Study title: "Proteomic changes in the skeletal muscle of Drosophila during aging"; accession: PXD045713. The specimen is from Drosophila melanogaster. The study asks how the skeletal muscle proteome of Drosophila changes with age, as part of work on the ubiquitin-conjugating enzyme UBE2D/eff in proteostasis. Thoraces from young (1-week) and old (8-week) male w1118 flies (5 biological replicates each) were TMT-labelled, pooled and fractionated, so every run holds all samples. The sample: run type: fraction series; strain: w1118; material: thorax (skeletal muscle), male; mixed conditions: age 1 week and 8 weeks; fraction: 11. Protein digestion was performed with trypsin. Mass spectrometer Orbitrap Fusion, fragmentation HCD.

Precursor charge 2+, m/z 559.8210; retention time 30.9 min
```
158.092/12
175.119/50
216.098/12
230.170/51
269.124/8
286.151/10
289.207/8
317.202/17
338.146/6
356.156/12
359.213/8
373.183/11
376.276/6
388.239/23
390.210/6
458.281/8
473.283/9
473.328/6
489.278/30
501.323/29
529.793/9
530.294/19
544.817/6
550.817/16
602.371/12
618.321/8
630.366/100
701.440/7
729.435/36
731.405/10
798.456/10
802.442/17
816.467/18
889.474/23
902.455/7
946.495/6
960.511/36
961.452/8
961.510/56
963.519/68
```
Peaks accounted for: 175.119 (y1) | 390.210 (y3) | 489.278 (y4) | 618.321 (y5) | 731.405 (y6) | 802.442 (y7) | 317.202 (b1) | 388.239 (b2) | 501.323 (b3) | 630.366 (b4) | 729.435 (b5) | 816.467 (b6) | 158.092 (y1-NH3) | 286.151 (y2-NH3) | 373.183 (y3-NH3) | 798.456 (b6-H2O) | 289.207 (a1) | 473.328 (a3) | 602.371 (a4) | 701.440 (a5) | 550.817 (prec-H2O++) | 216.098 (internal SQ) | 230.170 (whole tag)
Peptide candidates:
1. [TMT6plex]-SALEVSQR, near certain
Elemental formula: C44[13C]4H84N13[15N]O16 | Calculated mass: 1117.6294 Da | Mass error: -1.8 ppm | Share of listed intensity explained: 63% | Bond coverage: 7 of 7 | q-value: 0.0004 | Observed mass: 1117.627 Da | Residues the ladder does not order: none